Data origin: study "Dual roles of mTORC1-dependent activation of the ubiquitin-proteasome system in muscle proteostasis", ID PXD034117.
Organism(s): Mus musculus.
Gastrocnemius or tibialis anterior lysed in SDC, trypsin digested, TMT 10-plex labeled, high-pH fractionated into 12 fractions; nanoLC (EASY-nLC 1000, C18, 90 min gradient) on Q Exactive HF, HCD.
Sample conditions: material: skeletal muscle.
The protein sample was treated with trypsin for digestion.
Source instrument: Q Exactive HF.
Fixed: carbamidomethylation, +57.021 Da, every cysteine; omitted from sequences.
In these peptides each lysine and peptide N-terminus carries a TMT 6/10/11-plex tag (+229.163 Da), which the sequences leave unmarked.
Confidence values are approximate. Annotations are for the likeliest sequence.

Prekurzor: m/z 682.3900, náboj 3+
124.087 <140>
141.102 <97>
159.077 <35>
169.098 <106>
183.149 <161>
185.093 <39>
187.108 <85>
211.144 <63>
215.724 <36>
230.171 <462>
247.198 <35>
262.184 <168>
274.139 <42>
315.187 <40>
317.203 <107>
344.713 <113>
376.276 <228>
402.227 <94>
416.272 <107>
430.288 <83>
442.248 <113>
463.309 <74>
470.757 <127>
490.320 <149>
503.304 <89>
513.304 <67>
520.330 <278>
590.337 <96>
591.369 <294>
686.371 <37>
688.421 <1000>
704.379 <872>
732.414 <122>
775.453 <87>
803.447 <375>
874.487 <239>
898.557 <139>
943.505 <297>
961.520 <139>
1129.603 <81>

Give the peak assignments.
141.102: int PA-CO
159.077: int AS
169.098: int PA
183.149: int PI-CO
185.093: int SP
187.108: int VS
211.144: int PI
230.171: tag ion
274.139: int VSS
317.203: b1
344.713: y5²⁺
376.276: y1
416.272: b2
463.309: y2
503.304: b3
520.330: y3
590.337: b4
591.369: y4
686.371: b5-H2O
688.421: y5
704.379: b5
775.453: a6
803.447: b6
874.487: b7
898.557: y7
943.505: b8-H2O
961.520: b8
1129.603: b10-H2O

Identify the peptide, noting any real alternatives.
SVSSNVASVSPIPAGSK (confidence 90%)

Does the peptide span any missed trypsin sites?
None.

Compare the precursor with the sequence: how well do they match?
-4.3 ppm, based on a calculated m/z of 682.3929.